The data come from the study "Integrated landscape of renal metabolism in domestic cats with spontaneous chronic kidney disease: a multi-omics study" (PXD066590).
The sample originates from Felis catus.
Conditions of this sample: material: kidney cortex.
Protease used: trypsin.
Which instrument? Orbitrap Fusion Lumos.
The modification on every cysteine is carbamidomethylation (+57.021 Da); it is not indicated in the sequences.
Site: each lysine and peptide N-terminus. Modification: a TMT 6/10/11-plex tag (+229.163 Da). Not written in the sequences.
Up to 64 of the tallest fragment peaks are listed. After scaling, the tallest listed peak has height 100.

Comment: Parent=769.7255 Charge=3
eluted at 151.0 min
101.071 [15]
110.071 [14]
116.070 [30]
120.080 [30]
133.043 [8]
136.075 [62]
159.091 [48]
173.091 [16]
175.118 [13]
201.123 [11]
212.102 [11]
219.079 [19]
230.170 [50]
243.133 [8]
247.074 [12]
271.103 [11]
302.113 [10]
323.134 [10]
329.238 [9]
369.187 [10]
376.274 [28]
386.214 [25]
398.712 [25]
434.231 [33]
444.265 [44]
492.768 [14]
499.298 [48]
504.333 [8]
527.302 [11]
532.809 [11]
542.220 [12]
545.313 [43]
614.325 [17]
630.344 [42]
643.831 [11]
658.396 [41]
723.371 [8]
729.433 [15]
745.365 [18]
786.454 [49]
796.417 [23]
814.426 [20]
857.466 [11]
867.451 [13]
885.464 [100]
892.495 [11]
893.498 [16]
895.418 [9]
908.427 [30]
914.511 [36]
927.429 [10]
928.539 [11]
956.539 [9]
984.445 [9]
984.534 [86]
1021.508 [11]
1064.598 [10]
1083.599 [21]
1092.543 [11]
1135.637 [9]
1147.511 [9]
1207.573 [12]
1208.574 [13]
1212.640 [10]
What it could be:
1. DLSIQQWDALYMDLPNR 0.99
Chemical formula: C100[13C]4H160N25[15N]O31S | Bond coverage: 13 of 16 | Protein match: Phosphoacetylglucosamine mutase (PGM3, A0ABI7XBB7) | Species: Felis catus | Observed mass: 2306.155 Da | Order taken from the database: D1-S3, P15-N16
Identified fragments: 136.075 is Imm-Y | 230.170 is cleaved tag | 786.454 is b5 | 159.091 is Imm-W | 499.298 is y4 | 545.313 is b3 | 658.396 is b4 | 914.511 is b6 | 908.427 is y7 | 386.214 is y3 | 745.365 is y6 | 614.325 is y5 | 101.071 is Imm-Q | 175.118 is y1 | 1208.574 is y10 iso1 | 1207.573 is y10 | 527.302 is b3-H2O | 1021.508 is y8 | 1092.543 is y9 | 369.187 is y3-NH3